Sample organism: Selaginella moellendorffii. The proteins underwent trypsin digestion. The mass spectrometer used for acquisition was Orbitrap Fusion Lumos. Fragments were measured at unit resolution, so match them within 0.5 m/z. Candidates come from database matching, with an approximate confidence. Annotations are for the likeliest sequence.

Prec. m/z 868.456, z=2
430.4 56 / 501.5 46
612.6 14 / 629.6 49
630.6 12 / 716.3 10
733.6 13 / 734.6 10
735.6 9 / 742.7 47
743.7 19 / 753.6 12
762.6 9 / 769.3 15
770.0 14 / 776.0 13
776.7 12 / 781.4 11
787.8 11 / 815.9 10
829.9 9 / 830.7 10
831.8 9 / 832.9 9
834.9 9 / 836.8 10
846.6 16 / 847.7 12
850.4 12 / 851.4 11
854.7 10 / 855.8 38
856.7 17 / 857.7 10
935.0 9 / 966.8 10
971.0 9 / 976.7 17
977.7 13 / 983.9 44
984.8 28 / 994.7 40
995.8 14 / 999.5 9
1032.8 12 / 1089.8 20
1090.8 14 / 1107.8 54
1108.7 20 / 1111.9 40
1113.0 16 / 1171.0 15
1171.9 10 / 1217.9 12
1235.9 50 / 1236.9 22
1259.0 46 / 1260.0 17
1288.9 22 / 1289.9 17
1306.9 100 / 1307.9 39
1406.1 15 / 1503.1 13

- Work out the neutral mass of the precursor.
  Mass (neutral) 1734.897 Da, computed as (m/z − 1.00728) × 2.

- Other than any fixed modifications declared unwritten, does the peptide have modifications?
  Modifications to report: none.

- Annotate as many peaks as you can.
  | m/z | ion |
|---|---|
| 430.4 | y(4) |
| 501.5 | y(5) |
| 629.6 | y(6) |
| 742.7 | y(7) |
| 855.8 | y(8) |
| 983.9 | y(9) |
| 1111.9 | y(10) |
| 1259.0 | y(11) |
| 1406.1 | y(12) |
| 753.6 | b(7) |
| 994.7 | b(9) |
| 1107.8 | b(10) |
| 1235.9 | b(11) |
| 1306.9 | b(12) |
| 1503.1 | b(14) |
| 612.6 | y(6)-NH3 |
| 966.8 | y(9)-NH3 |
| 976.7 | b(9)-H2O |
| 1089.8 | b(10)-H2O |
| 1217.9 | b(11)-H2O |
| 1288.9 | b(12)-H2O |
| 630.6 | y(6) 13C |
| 743.7 | y(7) 13C |
| 856.7 | y(8) 13C |
| 984.8 | y(9) 13C |
| 995.8 | b(9) 13C |
| 1090.8 | b(10)-H2O 13C |
| 1108.7 | b(10) 13C |
| 1113.0 | y(10) 13C |
| 1236.9 | b(11) 13C |
| 1260.0 | y(11) 13C |
| 1307.9 | b(12) 13C |

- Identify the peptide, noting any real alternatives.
  DGSAFFQQLIQAPVSK [0.99]

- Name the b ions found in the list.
  b7, b9, b10, b11, b12 and b14.

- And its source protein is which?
  Chalcone-flavonone isomerase family protein (SELMODRAFT_447240, D8SXX8), residues 68 to 83.